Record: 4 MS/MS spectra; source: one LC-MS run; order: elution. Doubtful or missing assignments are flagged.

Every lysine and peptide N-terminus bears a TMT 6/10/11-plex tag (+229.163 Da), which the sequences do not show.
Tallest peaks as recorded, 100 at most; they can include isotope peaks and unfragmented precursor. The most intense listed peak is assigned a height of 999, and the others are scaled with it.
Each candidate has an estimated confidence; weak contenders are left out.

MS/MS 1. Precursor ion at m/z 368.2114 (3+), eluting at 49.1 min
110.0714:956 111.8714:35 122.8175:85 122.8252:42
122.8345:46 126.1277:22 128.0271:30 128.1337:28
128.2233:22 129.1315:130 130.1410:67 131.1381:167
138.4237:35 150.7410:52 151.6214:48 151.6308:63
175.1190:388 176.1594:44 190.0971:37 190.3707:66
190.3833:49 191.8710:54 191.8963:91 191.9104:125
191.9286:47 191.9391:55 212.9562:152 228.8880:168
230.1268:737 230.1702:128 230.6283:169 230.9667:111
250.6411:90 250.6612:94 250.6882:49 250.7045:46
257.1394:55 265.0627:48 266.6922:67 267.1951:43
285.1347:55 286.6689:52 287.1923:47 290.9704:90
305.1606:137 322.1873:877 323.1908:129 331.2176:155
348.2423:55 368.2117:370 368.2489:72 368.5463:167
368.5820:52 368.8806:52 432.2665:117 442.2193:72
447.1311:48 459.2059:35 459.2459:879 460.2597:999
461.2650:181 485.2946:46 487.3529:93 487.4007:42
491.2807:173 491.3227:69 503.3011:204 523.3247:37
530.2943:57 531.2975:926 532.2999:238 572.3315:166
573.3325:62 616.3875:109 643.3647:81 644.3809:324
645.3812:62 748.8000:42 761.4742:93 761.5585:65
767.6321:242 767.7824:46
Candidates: {"TEALHFR": 0.90}
Elemental formula: C47[13C]4H80N13[15N]O13
Share of listed intensity explained: 74%
Cleavages seen: 6 of 6
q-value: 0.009
Peak labels: {"110.0714": "immonium H", "126.1277": "reporter ion", "128.1337": "reporter ion", "129.1315": "reporter ion", "130.1410": "reporter ion", "131.1381": "reporter ion", "175.1190": "y1", "230.1268": "y3^2+", "230.1702": "whole tag", "230.6283": "y3^2+ M+1", "257.1394": "int HF-28", "285.1347": "int HF", "286.6689": "y4^2+", "305.1606": "y2-17", "322.1873": "y2", "323.1908": "y2 M+1", "331.2176": "b1", "368.2117": "parent^3+", "368.5463": "parent^3+ M+1", "368.8806": "parent^3+ M+2", "432.2665": "a2", "442.2193": "y3-17", "459.2459": "y3", "460.2597": "b2", "461.2650": "b2 M+1", "503.3011": "a3", "531.2975": "b3", "532.2999": "b3 M+1", "572.3315": "y4", "573.3325": "y4 M+1", "616.3875": "a4", "643.3647": "y5", "644.3809": "b4", "645.3812": "b4 M+1"}

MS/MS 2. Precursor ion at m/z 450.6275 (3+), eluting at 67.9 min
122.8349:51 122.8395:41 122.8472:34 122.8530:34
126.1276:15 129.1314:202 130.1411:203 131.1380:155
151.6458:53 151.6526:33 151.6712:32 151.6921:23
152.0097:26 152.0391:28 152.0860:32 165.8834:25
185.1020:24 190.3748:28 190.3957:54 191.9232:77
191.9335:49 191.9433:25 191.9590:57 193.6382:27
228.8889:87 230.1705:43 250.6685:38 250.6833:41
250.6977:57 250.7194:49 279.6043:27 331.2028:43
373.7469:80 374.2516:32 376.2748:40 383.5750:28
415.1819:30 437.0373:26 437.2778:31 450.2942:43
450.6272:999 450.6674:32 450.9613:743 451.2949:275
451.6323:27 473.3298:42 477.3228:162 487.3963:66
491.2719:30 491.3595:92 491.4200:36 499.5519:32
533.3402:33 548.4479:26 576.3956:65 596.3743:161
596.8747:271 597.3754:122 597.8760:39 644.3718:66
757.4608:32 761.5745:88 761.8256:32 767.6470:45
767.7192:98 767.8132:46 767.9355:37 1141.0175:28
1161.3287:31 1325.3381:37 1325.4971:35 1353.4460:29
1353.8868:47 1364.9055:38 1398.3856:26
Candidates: {"RFQIVTK": 0.90}
Elemental formula: C57[13C]8H110N14[15N]2O14
Share of listed intensity explained: 53%
Cleavages seen: 6 of 6
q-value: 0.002
Peak labels: {"126.1276": "reporter ion", "129.1314": "reporter ion", "130.1411": "reporter ion", "131.1380": "reporter ion", "193.6382": "b1^2+", "230.1705": "whole tag", "331.2028": "b3^2+", "376.2748": "y1", "437.2778": "b5^2+", "450.6272": "parent^3+", "450.9613": "parent^3+ M+1", "451.2949": "parent^3+ M+2", "451.6323": "parent^3+ M+3", "477.3228": "y2", "533.3402": "b2", "576.3956": "y3", "644.3718": "b3-17", "757.4608": "b4-17"}

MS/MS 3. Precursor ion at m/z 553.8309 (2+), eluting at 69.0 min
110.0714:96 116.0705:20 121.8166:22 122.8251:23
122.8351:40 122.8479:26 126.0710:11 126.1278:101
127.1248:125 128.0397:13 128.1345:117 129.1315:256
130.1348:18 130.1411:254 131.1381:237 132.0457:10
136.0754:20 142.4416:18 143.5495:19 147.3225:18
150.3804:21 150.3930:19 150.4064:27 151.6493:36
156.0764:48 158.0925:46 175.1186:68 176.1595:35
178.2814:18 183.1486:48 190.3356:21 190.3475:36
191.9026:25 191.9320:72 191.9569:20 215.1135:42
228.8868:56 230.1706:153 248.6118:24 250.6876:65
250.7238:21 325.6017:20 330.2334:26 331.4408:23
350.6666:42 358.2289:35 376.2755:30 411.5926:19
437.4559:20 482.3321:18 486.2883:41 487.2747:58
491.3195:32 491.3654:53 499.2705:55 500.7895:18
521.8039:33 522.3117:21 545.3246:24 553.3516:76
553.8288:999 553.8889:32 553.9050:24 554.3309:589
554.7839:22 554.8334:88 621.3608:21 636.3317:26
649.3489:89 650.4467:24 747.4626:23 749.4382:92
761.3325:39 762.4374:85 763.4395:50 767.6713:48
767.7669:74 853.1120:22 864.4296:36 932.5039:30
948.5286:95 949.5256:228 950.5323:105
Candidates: {"QGAYLLGR": 0.50, "another sequence or form": 0.50}
Peak labels: {"126.1278": "reporter ion", "127.1248": "reporter ion", "128.1345": "reporter ion", "129.1315": "reporter ion", "130.1348": "reporter ion", "130.1411": "reporter ion", "131.1381": "reporter ion", "136.0754": "immonium Y", "158.0925": "y1-17", "175.1186": "y1", "215.1135": "y2-17", "230.1706": "whole tag", "330.2334": "a1", "358.2289": "b1", "486.2883": "b3", "545.3246": "parent-17^2+", "553.8288": "parent^2+", "554.3309": "parent^2+ M+1", "554.8334": "parent^2+ M+2", "621.3608": "y5", "649.3489": "b4", "749.4382": "y7", "762.4374": "b5", "763.4395": "b5 M+1"}

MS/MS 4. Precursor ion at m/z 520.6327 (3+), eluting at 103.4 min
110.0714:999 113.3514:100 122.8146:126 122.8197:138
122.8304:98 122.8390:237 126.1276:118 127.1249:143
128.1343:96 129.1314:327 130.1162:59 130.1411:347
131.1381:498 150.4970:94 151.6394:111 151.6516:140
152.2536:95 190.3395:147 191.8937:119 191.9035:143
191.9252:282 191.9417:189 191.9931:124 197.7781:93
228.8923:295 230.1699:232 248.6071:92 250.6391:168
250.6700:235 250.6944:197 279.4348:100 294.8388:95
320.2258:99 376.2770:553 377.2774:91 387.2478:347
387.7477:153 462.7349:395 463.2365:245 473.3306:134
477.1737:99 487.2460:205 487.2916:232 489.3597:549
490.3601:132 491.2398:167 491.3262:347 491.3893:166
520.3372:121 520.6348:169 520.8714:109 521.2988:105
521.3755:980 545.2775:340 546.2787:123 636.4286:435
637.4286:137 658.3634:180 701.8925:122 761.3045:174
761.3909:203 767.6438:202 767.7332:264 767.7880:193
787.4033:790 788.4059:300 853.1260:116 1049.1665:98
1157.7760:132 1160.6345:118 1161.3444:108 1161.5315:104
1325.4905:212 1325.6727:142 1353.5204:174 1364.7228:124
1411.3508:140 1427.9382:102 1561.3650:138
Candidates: {"AEDLEHFIK": 0.95}
Elemental formula: C66[13C]8H116N14[15N]2O20
Share of listed intensity explained: 46%
Cleavages seen: 6 of 8
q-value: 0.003
Peak labels: {"110.0714": "immonium H", "126.1276": "reporter ion", "127.1249": "reporter ion", "128.1343": "reporter ion", "129.1314": "reporter ion", "130.1411": "reporter ion", "131.1381": "reporter ion", "230.1699": "whole tag", "376.2770": "y1", "377.2774": "y1 M+1", "387.2478": "y4^2+", "387.7477": "y4^2+ M+1", "462.7349": "b6^2+", "463.2365": "b6^2+ M+1", "489.3597": "y2", "490.3601": "y2 M+1", "520.6348": "parent^3+", "545.2775": "b3", "546.2787": "b3 M+1", "636.4286": "y3", "637.4286": "y3 M+1", "658.3634": "b4", "787.4033": "b5", "788.4059": "b5 M+1"}

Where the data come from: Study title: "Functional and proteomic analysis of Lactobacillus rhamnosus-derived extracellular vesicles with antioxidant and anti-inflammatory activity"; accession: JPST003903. Organism of origin: Lacticaseibacillus rhamnosus. The study compares the proteomes of naturally secreted extracellular vesicles (EVs) and artificially generated cell-derived vesicles (CDVs) from a water kefir isolate of Lactobacillus rhamnosus. The vesicle types were also compared in antioxidant and anti-inflammatory cell assays. Six samples were TMT 6-plex labelled and pooled into one LC-MS/MS run. Conditions of this sample: strain: BS-Pro-8 (KCTC 15876BP); material: bacterial vesicles (extracellular vesicles and cell-derived vesicles, pooled); method: TMT 6-plex, nano-LC C18, Orbitrap Exploris 480; tmt channels: extracellular vesicles and cell-derived vesicles. The protease here was trypsin. Fragmented by HCD.